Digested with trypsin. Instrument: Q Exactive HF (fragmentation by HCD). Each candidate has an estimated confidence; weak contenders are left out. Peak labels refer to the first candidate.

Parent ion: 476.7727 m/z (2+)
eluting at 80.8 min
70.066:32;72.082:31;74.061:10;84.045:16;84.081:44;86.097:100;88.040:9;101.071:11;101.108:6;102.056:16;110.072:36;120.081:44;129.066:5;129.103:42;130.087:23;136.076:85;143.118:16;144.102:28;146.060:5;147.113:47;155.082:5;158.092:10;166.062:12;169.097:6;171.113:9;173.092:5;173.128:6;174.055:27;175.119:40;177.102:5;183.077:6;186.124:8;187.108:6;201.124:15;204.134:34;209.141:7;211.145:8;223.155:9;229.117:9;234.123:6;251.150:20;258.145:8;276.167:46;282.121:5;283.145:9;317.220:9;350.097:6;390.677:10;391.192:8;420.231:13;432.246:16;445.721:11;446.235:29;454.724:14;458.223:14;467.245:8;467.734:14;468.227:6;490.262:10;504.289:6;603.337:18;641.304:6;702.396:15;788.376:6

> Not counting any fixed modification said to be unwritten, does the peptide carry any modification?
Negative.

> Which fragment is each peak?
175.119 -> y1; 702.396 -> y5; 420.231 -> y6 2+; 251.150 -> b2; 158.092 -> y1-NH3; 223.155 -> a2; 72.082 -> V immonium; 84.045 -> E-H2O immonium; 86.097 -> L/I immonium; 102.056 -> E immonium; 110.072 -> H immonium

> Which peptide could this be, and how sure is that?
LHVEWLR - 95%

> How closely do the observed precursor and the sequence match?
That is an error of +1.9 ppm, since the calculated m/z is 476.7718.

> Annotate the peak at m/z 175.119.
m/z 175.119, ion y1, the last residue (R), charge 1+.

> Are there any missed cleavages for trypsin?
None present.